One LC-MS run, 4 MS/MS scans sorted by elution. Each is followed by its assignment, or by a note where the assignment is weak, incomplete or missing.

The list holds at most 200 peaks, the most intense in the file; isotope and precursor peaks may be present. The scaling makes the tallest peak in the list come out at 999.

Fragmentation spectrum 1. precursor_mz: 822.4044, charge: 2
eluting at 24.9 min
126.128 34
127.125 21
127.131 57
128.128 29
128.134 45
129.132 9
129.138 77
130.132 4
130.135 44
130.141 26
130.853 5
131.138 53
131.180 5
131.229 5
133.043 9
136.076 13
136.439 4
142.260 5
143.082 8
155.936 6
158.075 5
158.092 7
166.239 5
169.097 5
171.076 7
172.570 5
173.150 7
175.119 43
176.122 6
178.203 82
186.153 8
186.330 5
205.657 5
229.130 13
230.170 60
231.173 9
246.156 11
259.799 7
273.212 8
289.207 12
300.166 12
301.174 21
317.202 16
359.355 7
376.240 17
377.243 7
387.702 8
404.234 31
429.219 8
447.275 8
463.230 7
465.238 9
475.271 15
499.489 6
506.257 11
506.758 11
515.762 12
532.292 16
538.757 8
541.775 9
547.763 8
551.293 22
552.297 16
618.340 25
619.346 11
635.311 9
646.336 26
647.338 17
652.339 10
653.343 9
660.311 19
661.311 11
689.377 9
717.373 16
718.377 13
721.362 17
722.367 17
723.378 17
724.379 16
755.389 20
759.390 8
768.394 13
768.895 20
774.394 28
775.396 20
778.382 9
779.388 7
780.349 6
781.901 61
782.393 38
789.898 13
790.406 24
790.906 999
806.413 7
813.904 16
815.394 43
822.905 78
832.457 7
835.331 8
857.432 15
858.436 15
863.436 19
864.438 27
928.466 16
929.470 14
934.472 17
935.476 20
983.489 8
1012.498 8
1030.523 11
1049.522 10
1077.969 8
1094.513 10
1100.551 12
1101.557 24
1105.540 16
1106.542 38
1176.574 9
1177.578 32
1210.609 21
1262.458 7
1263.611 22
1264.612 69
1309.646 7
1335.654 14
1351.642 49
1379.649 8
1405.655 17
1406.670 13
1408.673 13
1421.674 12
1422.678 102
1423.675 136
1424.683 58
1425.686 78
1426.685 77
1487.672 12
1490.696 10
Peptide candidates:
* (tmt)-SSAGNAGM(ox)ATAYAAR | fairly confident, 90%
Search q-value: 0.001
Annotated peaks:
- 126.13: reporter ion
- 127.13: reporter ion
- 127.13: reporter ion
- 128.13: reporter ion
- 128.13: reporter ion
- 129.13: reporter ion
- 129.14: reporter ion
- 130.13: reporter ion
- 130.14: reporter ion
- 130.14: reporter ion
- 131.14: reporter ion
- 136.08: immonium Y
- 158.09: y(1)-NH3
- 175.12: y(1)
- 176.12: y(1) M+1
- 229.13: y(2)-NH3
- 230.17: tag ion
- 231.17: tag ion M+1
- 246.16: y(2)
- 289.21: a(1)
- 300.17: y(3)-NH3
- 317.20: b(1)
- 376.24: a(2)
- 377.24: a(2) M+1
- 404.23: b(2)
- 447.28: a(3)
- 463.23: y(4)-NH3
- 475.27: b(3)
- 532.29: b(4)
- 551.29: y(5)
- 552.30: y(5) M+1
- 618.34: a(5)
- 619.35: a(5) M+1
- 635.31: y(6)-NH3
- 646.34: b(5)
- 647.34: b(5) M+1
- 652.34: y(6)
- 653.34: y(6) M+1
- 689.38: a(6)
- 717.37: b(6)
- 718.38: b(6) M+1
- 723.38: y(7)
- 724.38: y(7) M+1
- 774.39: b(7)
- 775.40: b(7) M+1
- 790.41: parent-CH4SO++
- 806.41: y(8)-CH4SO
- 857.43: b(8)-CH4SO
- 858.44: b(8)-CH4SO M+1
- 863.44: y(9)-CH4SO
- 928.47: b(9)-CH4SO
- 929.47: b(9)-CH4SO M+1
- 934.47: y(10)-CH4SO
- 935.48: y(10)-CH4SO M+1
- 1094.51: y(11)-H2O
- 1100.55: b(11)-CH4SO
- 1105.54: y(12)-CH4SO
- 1176.57: y(13)-CH4SO
- 1263.61: y(14)-CH4SO

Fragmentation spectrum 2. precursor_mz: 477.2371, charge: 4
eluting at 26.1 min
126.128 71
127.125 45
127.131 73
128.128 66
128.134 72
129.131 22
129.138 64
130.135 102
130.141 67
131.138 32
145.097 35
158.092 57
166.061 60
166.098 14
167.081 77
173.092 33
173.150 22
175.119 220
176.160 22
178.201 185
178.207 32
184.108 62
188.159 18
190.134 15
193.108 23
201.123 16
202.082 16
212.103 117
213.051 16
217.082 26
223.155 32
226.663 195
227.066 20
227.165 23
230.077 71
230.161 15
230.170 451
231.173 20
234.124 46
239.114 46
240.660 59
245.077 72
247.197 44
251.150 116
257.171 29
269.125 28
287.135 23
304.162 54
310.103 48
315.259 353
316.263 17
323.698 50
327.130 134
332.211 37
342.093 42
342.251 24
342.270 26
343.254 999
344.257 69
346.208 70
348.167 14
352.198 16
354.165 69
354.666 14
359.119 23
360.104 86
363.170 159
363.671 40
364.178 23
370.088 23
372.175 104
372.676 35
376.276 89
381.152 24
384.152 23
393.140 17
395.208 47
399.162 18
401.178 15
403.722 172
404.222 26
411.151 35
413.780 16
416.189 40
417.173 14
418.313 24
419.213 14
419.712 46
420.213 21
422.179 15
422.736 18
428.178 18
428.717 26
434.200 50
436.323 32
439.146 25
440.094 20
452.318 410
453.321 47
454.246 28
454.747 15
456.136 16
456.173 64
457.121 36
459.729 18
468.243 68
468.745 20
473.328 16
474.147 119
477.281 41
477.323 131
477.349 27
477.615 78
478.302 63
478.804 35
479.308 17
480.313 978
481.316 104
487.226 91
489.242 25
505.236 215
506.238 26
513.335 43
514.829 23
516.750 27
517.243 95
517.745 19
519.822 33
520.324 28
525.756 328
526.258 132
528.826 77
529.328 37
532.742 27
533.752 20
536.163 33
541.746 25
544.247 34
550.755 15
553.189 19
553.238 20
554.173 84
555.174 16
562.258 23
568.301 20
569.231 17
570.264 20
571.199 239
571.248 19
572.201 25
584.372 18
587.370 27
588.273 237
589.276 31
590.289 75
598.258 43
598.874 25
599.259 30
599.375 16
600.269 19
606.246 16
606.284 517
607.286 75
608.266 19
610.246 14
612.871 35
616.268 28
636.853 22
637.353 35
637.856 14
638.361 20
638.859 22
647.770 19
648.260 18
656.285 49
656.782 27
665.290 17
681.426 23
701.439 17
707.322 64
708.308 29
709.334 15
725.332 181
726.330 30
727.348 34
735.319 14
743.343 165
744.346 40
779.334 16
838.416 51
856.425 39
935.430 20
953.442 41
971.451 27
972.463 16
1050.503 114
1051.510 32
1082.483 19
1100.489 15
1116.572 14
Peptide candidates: unassigned

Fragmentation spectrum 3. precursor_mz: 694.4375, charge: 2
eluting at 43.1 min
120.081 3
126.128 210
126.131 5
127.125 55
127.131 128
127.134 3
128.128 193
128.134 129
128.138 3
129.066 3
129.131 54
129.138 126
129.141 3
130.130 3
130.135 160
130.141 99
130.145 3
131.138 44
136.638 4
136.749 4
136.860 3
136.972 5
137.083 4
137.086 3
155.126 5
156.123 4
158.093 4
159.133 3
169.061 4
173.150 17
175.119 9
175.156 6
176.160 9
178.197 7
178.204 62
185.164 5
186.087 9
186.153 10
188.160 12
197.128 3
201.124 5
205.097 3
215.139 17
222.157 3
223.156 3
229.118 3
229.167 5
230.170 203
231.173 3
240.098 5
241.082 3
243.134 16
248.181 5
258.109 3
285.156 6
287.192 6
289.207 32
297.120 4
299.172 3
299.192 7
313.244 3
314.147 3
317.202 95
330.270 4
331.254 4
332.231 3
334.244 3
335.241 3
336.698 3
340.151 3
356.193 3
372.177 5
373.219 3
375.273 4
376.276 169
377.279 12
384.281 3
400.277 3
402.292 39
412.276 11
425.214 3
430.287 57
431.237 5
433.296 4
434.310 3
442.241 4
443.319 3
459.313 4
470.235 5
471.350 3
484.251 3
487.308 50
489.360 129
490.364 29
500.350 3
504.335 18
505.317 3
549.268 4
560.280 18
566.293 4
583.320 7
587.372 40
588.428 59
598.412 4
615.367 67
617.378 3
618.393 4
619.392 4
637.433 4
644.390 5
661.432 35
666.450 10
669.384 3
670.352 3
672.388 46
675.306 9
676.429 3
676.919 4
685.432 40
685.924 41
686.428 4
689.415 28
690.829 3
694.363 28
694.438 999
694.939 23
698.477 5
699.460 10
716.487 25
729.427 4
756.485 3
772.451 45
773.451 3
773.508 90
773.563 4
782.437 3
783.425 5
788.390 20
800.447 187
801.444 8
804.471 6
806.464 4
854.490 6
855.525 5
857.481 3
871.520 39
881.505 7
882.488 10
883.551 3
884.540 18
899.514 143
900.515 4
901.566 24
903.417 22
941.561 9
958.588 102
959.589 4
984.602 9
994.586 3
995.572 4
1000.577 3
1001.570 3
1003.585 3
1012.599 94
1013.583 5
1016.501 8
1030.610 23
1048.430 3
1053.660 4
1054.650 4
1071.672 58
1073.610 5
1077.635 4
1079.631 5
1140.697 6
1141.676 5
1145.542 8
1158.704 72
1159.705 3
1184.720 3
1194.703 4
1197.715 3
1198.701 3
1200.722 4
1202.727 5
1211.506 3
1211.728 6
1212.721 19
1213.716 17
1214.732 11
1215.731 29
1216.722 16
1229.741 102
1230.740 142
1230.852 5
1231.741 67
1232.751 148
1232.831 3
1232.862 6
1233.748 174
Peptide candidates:
* (tmt)-SLGQGQVIK(tmt) | confident, 99%
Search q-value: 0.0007
Annotated peaks:
- 126.13: reporter ion
- 126.13: reporter ion
- 127.13: reporter ion
- 127.13: reporter ion
- 127.13: reporter ion
- 128.13: reporter ion
- 128.13: reporter ion
- 128.14: reporter ion
- 129.13: reporter ion
- 129.14: reporter ion
- 129.14: reporter ion
- 130.13: reporter ion
- 130.14: reporter ion
- 130.14: reporter ion
- 130.15: reporter ion
- 131.14: reporter ion
- 158.09: internal GQ-CO
- 186.09: internal GQ
- 230.17: tag ion
- 231.17: tag ion M+1
- 285.16: internal GQV
- 289.21: a(1)
- 299.17: internal LGQ
- 314.15: internal QGQ
- 317.20: b(1)
- 356.19: internal LGQG
- 376.28: y(1)
- 377.28: y(1) M+1
- 402.29: a(2)
- 412.28: b(2)-H2O
- 430.29: b(2)
- 459.31: a(3)
- 471.35: y(2)-H2O
- 487.31: b(3)
- 489.36: y(2)
- 490.36: y(2) M+1
- 587.37: a(4)
- 588.43: y(3)
- 615.37: b(4)
- 644.39: a(5)
- 672.39: b(5)
- 685.43: parent-H2O++
- 685.92: parent-NH3++
- 686.43: parent-NH3++ M+1
- 694.44: parent++
- 694.94: parent++ M+1
- 698.48: y(4)-H2O
- 699.46: y(4)-NH3
- 716.49: y(4)
- 756.49: y(5)-NH3
- 772.45: a(6)
- 773.45: a(6) M+1
- 773.51: y(5)
- 782.44: b(6)-H2O
- 783.43: b(6)-NH3
- 800.45: b(6)
- 801.44: b(6) M+1
- 871.52: a(7)
- 881.51: b(7)-H2O
- 882.49: b(7)-NH3
- 884.54: y(6)-NH3
- 899.51: b(7)
- 900.52: b(7) M+1
- 901.57: y(6)
- 941.56: y(7)-NH3
- 958.59: y(7)
- 959.59: y(7) M+1
- 984.60: a(8)
- 994.59: b(8)-H2O
- 995.57: b(8)-NH3
- 1012.60: b(8)
- 1054.65: y(8)-NH3
- 1071.67: y(8)

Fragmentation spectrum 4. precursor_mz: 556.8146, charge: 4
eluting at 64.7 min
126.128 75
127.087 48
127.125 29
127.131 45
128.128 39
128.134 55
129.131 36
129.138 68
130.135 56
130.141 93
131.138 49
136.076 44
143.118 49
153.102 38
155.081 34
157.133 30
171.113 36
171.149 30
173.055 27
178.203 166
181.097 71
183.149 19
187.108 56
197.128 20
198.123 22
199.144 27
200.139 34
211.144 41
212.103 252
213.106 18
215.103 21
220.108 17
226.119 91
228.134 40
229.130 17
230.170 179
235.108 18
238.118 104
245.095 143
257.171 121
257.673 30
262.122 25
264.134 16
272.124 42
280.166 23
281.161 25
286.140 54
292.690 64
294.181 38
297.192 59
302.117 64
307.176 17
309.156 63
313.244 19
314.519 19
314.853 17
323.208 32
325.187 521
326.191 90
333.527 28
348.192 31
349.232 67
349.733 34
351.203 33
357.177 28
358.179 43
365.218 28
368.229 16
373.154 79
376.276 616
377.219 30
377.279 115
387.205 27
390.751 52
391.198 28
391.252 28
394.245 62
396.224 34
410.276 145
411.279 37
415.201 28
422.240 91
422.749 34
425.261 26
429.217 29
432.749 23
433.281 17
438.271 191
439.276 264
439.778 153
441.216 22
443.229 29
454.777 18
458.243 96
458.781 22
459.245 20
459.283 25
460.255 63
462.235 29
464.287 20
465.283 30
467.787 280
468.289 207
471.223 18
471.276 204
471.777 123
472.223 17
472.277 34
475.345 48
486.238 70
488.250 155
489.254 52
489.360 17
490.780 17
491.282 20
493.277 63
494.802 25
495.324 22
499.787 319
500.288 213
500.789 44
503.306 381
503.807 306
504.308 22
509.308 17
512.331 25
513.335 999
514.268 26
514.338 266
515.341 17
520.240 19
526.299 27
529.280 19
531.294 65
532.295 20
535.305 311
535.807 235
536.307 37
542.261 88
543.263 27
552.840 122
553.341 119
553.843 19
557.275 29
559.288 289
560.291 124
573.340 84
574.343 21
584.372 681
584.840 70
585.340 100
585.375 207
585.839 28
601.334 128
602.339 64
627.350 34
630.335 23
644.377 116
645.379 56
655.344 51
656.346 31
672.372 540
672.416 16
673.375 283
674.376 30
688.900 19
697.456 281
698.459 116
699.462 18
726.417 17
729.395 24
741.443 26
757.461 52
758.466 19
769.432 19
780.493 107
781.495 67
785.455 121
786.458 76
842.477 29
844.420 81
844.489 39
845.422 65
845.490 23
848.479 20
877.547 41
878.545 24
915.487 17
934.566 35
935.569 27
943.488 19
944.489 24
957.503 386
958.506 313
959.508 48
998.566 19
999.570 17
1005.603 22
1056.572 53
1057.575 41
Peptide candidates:
* IPNIYAIGDVVAGPM(ox)LAHK(tmt) | confident, 98%
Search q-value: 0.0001
Annotated peaks:
- 126.13: reporter ion
- 127.09: internal GP-CO
- 127.13: reporter ion
- 127.13: reporter ion
- 128.13: reporter ion
- 128.13: reporter ion
- 129.13: reporter ion
- 129.14: reporter ion
- 130.14: reporter ion
- 130.14: reporter ion
- 131.14: reporter ion
- 136.08: immonium Y
- 143.12: internal IG-CO
- 155.08: internal GP
- 171.11: internal IG
- 171.15: internal VV-CO
- 173.06: internal GD
- 183.15: a(2)
- 187.11: internal DV-CO
- 199.14: internal VV
- 200.14: internal NI-CO
- 211.14: b(2)
- 212.10: internal PN
- 213.11: internal PN M+1
- 215.10: internal DV
- 226.12: internal AGP
- 228.13: internal NI
- 230.17: tag ion
- 235.11: internal YA
- 245.10: internal PM(ox)
- 257.17: y(2)++
- 257.67: y(2)++ M+1
- 272.12: internal GDV
- 286.14: internal IGD
- 292.69: y(3)++
- 297.19: a(3)
- 302.12: internal GPM(ox)
- 307.18: b(3)-H2O
- 314.52: y(6)+++
- 314.85: y(6)+++ M+1
- 325.19: b(3)
- 326.19: b(3) M+1
- 333.53: y(7)+++
- 348.19: internal IYA
- 349.23: y(4)++
- 349.73: y(4)++ M+1
- 357.18: internal AIGD
- 358.18: internal PM(ox)L
- 373.15: internal AGPM(ox)
- 376.28: y(1)
- 377.28: y(1) M+1
- 390.75: y(5)-CH4SO++
- 391.20: internal NIY
- 391.25: y(5)-CH4SO++ M+1
- 410.28: a(4)
- 411.28: a(4) M+1
- 415.20: internal GPM(ox)L
- 422.75: y(5)++
- 429.22: internal PM(ox)LA
- 438.27: b(4)
- 439.28: y(6)-CH4SO++
- 439.78: y(6)-CH4SO++ M+1
- 462.24: internal NIYA
- 467.79: y(7)-CH4SO++
- 468.29: y(7)-CH4SO++ M+1
- 471.28: y(6)++
- 471.78: y(6)++ M+1
- 472.28: y(6)++ M+2
- 488.25: internal PNIY
- 489.25: internal PNIY M+1
- 495.32: y(2)-H2O
- 499.79: y(7)++
- 500.29: y(7)++ M+1
- 500.79: y(7)++ M+2
- 503.31: y(8)-CH4SO++
- 503.81: y(8)-CH4SO++ M+1
- 504.31: y(8)-CH4SO++ M+2
- 513.34: y(2)
- 514.34: y(2) M+1
- 515.34: y(2) M+2
- 535.31: y(8)++
- 535.81: y(8)++ M+1
- 536.31: y(8)++ M+2
- 552.84: y(9)-CH4SO++
- 553.34: y(9)-CH4SO++ M+1
- 553.84: y(9)-CH4SO++ M+2
- 559.29: internal PNIYA
- 560.29: internal PNIYA M+1
- 573.34: a(5)
- 574.34: a(5) M+1
- 584.37: y(3)
- 584.84: y(9)++
- 585.34: y(9)++ M+1
- 585.38: y(3) M+1
- 585.84: y(9)++ M+2
- 601.33: b(5)
- 602.34: b(5) M+1
- 644.38: a(6)
- 645.38: a(6) M+1
- 655.34: b(6)-NH3
- 656.35: b(6)-NH3 M+1
- 672.37: b(6)
- 673.38: b(6) M+1
- 674.38: b(6) M+2
- 697.46: y(4)
- 698.46: y(4) M+1
- 699.46: y(4) M+2
- 757.46: a(7)
- 758.47: a(7) M+1
- 780.49: y(5)-CH4SO
- 781.50: y(5)-CH4SO M+1
- 785.46: b(7)
- 786.46: b(7) M+1
- 842.48: b(8)
- 844.49: y(5)
- 845.49: y(5) M+1
- 877.55: y(6)-CH4SO
- 878.55: y(6)-CH4SO M+1
- 934.57: y(7)-CH4SO
- 935.57: y(7)-CH4SO M+1
- 957.50: b(9)
- 958.51: b(9) M+1
- 959.51: b(9) M+2
- 998.57: y(7)
- 999.57: y(7) M+1
- 1005.60: y(8)-CH4SO
- 1056.57: b(10)
- 1057.58: b(10) M+1

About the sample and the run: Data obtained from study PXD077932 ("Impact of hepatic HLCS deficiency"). Derived from Mus musculus. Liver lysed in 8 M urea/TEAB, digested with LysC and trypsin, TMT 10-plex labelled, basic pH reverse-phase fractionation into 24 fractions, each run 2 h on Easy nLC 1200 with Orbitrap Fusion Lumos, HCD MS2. Conditions of this sample: run type: fraction series; material: liver; genotype: Hlcs floxed; time: 24 h fasted; tmt mix: eGFP-injected control and iCre-injected Hlcs liver knockout; fraction: 7. Proteins were subjected to digestion with trypsin. Acquisition: HCD on Orbitrap Fusion Lumos.